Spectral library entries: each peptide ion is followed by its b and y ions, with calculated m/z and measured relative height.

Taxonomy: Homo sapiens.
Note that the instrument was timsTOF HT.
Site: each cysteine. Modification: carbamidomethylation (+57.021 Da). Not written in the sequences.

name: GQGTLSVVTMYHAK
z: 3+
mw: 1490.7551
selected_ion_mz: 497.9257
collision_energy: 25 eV
mz_array: [243.109,425.218,518.268,518.272,544.273,574.810,625.334,649.313,653.845,750.360,849.429,948.497,1035.529]
intensity_array: [51.3,53.9,55.6,29.1,57.3,100.0,39.3,47.9,85.4,42.7,53.0,46.1,33.3]
label: ["b3","y7 2+","y9 2+","y4","b6","y10 2+","y11 2+","y5","y12 2+","y6","y7","y8","y9"]

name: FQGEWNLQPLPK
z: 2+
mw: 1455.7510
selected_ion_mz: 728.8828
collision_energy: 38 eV
mz_array: [244.166,276.134,333.156,357.250,454.302,462.198,582.361,648.278,695.445,809.488,995.567,1181.631,1309.690]
intensity_array: [68.6,62.8,91.8,52.3,82.6,39.5,29.1,44.2,40.7,54.6,83.7,100.0,40.7]
label: ["y2","b2","b3","y3","y4","b4","y5","b5","y6","y7","y8","y10","y11"]

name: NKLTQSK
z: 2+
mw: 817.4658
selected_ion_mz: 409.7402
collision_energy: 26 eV
mz_array: [356.229,362.203,457.277,463.251,576.335,585.336,672.367,704.430]
intensity_array: [24.2,10.3,11.7,57.2,100.0,13.6,9.4,23.1]
label: ["b3","y3","b4","y4","y5","b5","b6","y6"]

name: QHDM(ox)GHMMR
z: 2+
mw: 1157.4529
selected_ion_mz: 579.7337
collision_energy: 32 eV
mz_array: [437.200,574.259,631.280,778.316,893.343,984.348]
intensity_array: [76.8,40.7,84.9,52.3,40.7,100.0]
label: ["y3","y4","y5","y6","y7","b8"]

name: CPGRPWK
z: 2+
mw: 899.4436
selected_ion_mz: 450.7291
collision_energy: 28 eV
mz_array: [333.192,430.245,471.213,586.346,643.367,740.420,754.345]
intensity_array: [37.2,32.2,43.3,34.4,100.0,43.9,18.3]
label: ["y2","y3","b4","y4","y5","y6","b6"]

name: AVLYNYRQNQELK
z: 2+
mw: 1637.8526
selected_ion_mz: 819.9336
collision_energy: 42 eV
mz_array: [260.197,284.197,517.298,561.303,631.341,724.366,759.400,880.468,915.501,1122.569,1192.607,1250.628,1379.670,1468.754]
intensity_array: [51.2,41.9,72.1,69.8,84.9,88.4,60.4,55.8,100.0,64.0,55.8,43.0,70.9,37.2]
label: ["y2","b3","y4","b5","y5","b6","y6","b7","y7","b9","y9","b10","b11","y11"]

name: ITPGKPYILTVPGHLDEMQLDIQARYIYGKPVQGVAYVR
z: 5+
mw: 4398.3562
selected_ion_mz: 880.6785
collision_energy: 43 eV
mz_array: [215.139,274.187,435.758,437.251,494.782,497.308,508.288,558.830,587.341,607.356,664.378,668.872,669.395,737.924,757.424,792.436,870.508,884.996,891.505,983.592,988.557,1046.051,1098.600,1155.142,1173.674,1183.708,1216.648,1219.171,1280.678,1284.691,1336.737,1406.726,1531.798]
intensity_array: [69.9,39.0,50.4,31.7,100.0,37.4,20.3,31.7,31.7,76.4,59.3,35.8,34.2,42.3,42.3,95.1,39.0,39.0,40.6,47.1,47.1,57.7,34.2,32.5,26.8,41.5,74.0,51.2,80.5,32.5,42.3,48.8,33.3]
label: ["b2","y2","b8 2+","y3","y9 2+","b5","y4","y10 2+","y11 2+","y5","y6","y12 2+","b13 2+","b14 2+","b7","y7","b8","y15 2+","y8","b9","y9","b19 2+","y19 2+","y20 2+","y11","b11","b22 2+","y21 2+","b23 2+","y22 2+","y12","y24 2+","y26 2+"]

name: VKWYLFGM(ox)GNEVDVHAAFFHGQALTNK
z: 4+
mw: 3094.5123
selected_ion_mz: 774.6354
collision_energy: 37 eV
mz_array: [414.250,434.735,546.325,577.313,606.797,674.383,720.853,731.405,770.905,828.418,868.464,942.474,1028.006,1098.544,1162.600,1203.568,1233.637]
intensity_array: [60.0,69.0,50.0,46.0,100.0,34.0,88.0,79.0,53.0,96.0,79.0,36.0,78.0,59.0,92.0,50.0,66.0]
label: ["b3","y8 2+","y5","b4","b10 2+","y6","b12 2+","y7","y14 2+","y15 2+","y8","y17 2+","y19 2+","b9","y10","y22 2+","y11"]

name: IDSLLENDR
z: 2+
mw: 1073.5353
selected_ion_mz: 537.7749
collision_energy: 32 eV
mz_array: [533.231,646.315,759.400,846.432,961.458]
intensity_array: [45.8,100.0,28.0,36.3,54.8]
label: ["y4","y5","y6","y7","y8"]

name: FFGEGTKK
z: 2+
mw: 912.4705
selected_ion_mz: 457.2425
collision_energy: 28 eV
mz_array: [275.208,295.144,352.166,376.255,433.277,481.208,562.320,619.341,639.277,766.409,767.372]
intensity_array: [11.0,6.5,2.4,14.8,17.1,3.8,10.8,100.0,2.1,66.1,3.8]
label: ["y2","b2","b3","y3","y4","b4","y5","y6","b6","y7","b7"]

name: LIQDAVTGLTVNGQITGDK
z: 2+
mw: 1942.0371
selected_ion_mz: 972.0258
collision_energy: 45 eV
mz_array: [470.261,718.373,798.436,832.416,931.484,1032.532,1202.638,1303.685]
intensity_array: [88.5,58.3,100.0,38.5,31.2,47.9,89.6,36.5]
label: ["b4","y7","b8","y8","y9","y10","y12","y13"]

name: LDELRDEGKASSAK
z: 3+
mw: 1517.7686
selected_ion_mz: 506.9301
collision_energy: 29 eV
mz_array: [218.150,229.118,296.177,305.182,324.687,358.161,389.209,392.214,463.251,464.722,524.773,528.770,564.288,581.315,591.346,607.804,627.346,645.836,648.367,651.320,703.350,742.373,777.410,871.416,892.437,928.437,1048.538,1056.532]
intensity_array: [9.7,6.3,5.1,5.7,16.3,12.8,9.5,7.0,11.7,13.3,24.7,9.3,12.1,21.9,12.3,6.9,6.1,60.2,10.6,10.6,100.0,10.1,7.0,9.0,3.7,4.6,5.4,4.2]
label: ["y2","b2","y6 2+","y3","y7 2+","b3","y8 2+","y4","y5","b8 2+","y10 2+","b9 2+","b10 2+","y11 2+","y6","b11 2+","b5","y12 2+","y7","b12 2+","y13 2+","b6","y8","b7","y9","b8","y10","b9"]

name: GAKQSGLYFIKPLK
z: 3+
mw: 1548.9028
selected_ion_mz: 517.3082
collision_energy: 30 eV
mz_array: [260.197,357.250,373.252,454.784,472.251,476.748,485.345,529.273,583.353,598.429,642.357,647.382,711.429,745.497,805.420,908.560,952.489,1065.573]
intensity_array: [46.9,72.8,49.7,57.1,36.7,100.0,29.9,31.3,49.0,34.7,58.5,36.7,52.4,61.2,55.1,28.6,27.2,40.8]
label: ["y2","y3","y6 2+","y7 2+","b5","b9 2+","y4","b6","y10 2+","y5","b7","y11 2+","y12 2+","y6","b8","y7","b9","b10"]